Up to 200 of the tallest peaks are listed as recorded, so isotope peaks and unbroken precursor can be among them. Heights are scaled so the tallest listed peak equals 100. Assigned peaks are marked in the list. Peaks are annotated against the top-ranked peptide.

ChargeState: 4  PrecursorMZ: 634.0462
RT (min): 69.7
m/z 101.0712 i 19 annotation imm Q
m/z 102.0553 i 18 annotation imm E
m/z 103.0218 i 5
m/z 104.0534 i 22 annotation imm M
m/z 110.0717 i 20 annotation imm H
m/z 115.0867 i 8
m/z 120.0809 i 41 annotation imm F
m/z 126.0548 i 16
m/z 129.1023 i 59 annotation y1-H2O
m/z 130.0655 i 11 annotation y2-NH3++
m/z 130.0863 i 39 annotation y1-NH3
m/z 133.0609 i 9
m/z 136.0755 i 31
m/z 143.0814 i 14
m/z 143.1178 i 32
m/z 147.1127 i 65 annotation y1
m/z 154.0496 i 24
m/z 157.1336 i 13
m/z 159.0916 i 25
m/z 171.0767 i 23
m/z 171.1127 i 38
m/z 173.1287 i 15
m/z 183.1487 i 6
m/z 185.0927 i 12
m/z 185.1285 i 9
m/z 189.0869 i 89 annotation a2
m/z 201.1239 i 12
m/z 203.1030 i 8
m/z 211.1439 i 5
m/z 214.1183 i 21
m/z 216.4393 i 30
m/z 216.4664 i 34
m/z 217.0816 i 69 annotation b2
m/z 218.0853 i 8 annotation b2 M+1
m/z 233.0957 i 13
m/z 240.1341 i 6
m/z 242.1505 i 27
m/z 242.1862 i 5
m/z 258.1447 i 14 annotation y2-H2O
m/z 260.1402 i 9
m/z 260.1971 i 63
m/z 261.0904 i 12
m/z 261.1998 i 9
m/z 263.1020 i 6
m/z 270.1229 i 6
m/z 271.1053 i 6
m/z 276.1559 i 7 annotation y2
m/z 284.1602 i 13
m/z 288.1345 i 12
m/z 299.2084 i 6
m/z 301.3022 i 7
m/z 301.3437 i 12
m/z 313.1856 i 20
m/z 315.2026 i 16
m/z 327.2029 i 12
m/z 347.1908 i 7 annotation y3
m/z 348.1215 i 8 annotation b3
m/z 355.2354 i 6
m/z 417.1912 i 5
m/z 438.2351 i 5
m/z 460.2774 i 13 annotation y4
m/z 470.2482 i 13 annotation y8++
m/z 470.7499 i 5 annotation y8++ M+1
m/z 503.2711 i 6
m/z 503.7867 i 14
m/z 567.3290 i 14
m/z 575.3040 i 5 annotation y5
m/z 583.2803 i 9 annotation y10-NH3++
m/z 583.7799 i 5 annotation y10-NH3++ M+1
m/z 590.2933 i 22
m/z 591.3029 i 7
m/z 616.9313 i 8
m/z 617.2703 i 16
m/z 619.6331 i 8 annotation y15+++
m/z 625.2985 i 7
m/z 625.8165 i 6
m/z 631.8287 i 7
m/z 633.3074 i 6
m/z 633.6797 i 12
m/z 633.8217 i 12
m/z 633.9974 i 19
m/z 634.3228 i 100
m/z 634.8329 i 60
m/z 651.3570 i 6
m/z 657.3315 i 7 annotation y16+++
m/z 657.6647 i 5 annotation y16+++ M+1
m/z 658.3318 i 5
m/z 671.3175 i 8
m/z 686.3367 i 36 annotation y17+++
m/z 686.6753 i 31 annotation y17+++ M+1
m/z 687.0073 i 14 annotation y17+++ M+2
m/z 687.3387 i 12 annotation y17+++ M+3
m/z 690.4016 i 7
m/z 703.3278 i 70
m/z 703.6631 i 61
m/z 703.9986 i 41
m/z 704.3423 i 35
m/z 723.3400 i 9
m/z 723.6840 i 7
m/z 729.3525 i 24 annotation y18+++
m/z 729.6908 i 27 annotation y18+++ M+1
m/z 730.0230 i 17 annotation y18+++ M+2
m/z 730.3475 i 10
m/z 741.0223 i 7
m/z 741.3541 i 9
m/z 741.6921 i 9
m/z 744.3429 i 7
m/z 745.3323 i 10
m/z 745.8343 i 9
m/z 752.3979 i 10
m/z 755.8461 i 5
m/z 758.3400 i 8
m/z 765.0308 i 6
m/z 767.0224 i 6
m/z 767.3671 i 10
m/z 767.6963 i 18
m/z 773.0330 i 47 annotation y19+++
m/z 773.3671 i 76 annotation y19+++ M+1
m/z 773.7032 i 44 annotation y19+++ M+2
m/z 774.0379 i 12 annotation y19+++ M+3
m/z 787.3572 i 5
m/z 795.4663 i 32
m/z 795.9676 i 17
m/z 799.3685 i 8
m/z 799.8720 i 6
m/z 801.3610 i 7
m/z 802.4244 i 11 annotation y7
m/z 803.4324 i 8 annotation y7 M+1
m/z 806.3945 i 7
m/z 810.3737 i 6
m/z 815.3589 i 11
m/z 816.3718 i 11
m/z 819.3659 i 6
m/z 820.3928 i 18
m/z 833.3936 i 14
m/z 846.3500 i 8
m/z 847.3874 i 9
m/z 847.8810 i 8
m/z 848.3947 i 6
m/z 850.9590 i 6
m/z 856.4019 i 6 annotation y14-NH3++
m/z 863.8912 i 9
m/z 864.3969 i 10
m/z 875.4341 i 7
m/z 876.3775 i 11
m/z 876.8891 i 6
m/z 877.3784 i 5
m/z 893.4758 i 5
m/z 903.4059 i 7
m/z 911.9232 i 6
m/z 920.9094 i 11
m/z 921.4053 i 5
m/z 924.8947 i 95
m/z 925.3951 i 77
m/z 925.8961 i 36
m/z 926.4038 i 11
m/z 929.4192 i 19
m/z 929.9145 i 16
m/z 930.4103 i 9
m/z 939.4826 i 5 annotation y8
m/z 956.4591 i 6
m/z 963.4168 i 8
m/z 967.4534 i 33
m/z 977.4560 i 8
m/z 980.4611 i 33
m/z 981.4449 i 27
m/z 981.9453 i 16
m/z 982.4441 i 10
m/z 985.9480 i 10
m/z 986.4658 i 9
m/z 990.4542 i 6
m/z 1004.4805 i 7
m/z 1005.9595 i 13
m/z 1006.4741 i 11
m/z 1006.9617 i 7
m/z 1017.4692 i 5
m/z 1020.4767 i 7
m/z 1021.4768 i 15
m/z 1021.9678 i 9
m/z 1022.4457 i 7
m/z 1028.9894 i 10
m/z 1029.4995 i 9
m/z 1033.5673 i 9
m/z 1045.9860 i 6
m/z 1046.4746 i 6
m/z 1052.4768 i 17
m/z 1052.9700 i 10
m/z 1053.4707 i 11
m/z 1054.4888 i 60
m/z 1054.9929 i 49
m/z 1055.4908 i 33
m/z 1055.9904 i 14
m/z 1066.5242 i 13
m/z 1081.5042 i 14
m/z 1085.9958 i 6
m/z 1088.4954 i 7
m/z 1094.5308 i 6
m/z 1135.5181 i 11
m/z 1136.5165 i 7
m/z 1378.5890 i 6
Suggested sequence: SEMESLQRQFDQDHNLDLAEK
How sure: 90%
Elemental formula: C105H165N31O40S | Backbone bonds with an ion: 12 of 20 | Taxon: Mus musculus | Precursor neutral mass: 2532.156 Da

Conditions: The sample analysed here came from Mus musculus. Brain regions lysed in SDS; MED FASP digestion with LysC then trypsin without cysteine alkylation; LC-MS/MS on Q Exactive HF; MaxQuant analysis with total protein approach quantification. Recorded for this sample: strain: C57BL/10J; extract: SDS lysate, MED FASP LysC and trypsin digest. Proteins were digested with trypsin. Data were collected with HCD fragmentation on Q Exactive HF.